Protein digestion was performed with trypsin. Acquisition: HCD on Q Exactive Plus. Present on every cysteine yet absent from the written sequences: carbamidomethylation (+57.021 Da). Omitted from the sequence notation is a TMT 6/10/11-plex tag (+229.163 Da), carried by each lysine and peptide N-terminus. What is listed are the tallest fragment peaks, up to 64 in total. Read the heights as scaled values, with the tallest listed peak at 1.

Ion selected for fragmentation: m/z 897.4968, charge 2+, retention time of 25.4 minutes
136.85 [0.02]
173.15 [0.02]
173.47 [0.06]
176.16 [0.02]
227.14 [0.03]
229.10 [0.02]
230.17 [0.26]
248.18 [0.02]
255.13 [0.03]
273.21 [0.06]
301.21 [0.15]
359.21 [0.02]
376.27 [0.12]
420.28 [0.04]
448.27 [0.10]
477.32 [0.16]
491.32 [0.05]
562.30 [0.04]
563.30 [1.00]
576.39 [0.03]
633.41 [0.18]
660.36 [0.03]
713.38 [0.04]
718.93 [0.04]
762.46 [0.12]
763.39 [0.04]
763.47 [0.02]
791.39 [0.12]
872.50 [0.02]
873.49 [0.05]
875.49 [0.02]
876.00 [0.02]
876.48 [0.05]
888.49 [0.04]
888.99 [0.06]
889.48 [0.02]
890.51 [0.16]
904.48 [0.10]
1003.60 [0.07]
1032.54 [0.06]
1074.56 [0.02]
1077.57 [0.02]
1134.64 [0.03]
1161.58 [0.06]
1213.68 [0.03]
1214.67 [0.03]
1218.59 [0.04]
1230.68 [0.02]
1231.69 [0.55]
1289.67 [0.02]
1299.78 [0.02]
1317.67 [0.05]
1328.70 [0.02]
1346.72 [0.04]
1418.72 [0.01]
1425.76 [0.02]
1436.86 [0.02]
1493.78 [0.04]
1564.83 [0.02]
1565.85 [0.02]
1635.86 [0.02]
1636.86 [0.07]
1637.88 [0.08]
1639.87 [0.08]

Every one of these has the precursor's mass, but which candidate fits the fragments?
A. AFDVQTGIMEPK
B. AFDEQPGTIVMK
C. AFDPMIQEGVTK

Best fit: C
Matching the b and y ions to the spectrum gives 8 for A, 8 for B and 22 for C.

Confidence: 99%
Ion assignments: 563.30 is b_3 | 1231.69 is y_9 | 230.17 is tag ion | 633.41 is y_4 | 477.32 is y_2 | 890.51 is y_6 | 301.21 is b_1 | 791.39 is b_5 | 376.27 is y_1 | 762.46 is y_5 | 904.48 is b_6 | 448.27 is b_2 | 1003.60 is y_7 | 888.99 is parent-17^2 | 273.21 is a_1 | 1032.54 is b_7 | 1161.58 is b_8 | 876.48 is a_6 | 873.49 is y_6-17 | 1317.67 is b_10 | 888.49 is parent-18^2 | 1346.72 is y_10 | 420.28 is a_2 | 1218.59 is b_9 | 1493.78 is y_11 | 576.39 is y_3 | 1134.64 is y_8 | 660.36 is b_4 | 1214.67 is y_9-17 | 1213.68 is y_9-18 | 229.10 is int(PM) | 872.50 is y_6-18 | 1289.67 is a_10 | 1328.70 is y_10-18 | 1418.72 is b_11